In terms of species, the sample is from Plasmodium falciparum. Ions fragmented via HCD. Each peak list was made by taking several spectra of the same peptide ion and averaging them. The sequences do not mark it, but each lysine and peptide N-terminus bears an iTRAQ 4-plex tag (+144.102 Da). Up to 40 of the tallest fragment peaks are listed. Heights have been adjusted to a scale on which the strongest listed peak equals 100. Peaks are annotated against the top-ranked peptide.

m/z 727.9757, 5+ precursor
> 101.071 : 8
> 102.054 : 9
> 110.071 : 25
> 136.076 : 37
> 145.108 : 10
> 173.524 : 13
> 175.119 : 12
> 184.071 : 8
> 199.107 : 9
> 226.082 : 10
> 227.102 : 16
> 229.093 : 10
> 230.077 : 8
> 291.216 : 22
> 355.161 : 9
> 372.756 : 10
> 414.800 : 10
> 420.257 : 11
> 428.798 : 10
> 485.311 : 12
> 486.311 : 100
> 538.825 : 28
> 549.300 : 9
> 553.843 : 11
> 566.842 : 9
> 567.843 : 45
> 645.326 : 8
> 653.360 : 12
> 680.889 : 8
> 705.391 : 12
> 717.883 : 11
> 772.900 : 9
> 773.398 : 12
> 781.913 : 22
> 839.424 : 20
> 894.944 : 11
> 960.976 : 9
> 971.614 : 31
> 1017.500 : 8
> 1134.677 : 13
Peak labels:
175.119 y1 +R
538.825 y6^2+
653.360 y8^2+ +ND
717.883 y9^2+ +E
781.913 y10^2+ +Q
839.424 y11^2+ +D
1017.500 y14^2+ +NNQ
428.798 b5^2+
971.614 b6 +D
486.311 b6^2+
1134.677 b7 +Y
567.843 b7^2+
680.889 b9^2+ +PE
772.900 y10-18^2+
773.398 y10-17^2+
894.944 y12-17^2+
199.107 int(PE-28)
227.102 int(PE)
229.093 int(NN)
230.077 int(ND)
355.161 int(PEQ)
101.071 immonium Q
102.054 immonium E
136.076 immonium Y
145.108 cleaved tag
ID: VKINLDYPEQNNNQDQENDNKNKER
Reliability: fairly confident
Alternatives: -
Elemental formula: C141[13C]12H247N45[15N]4O53 | Monoisotopic mass: 3634.8423 Da | Matched intensity: 72% | Stretches of unproven order: V1-L5, P8-E9, Q10-N11, N12-Q14, N18-D19, N20-E24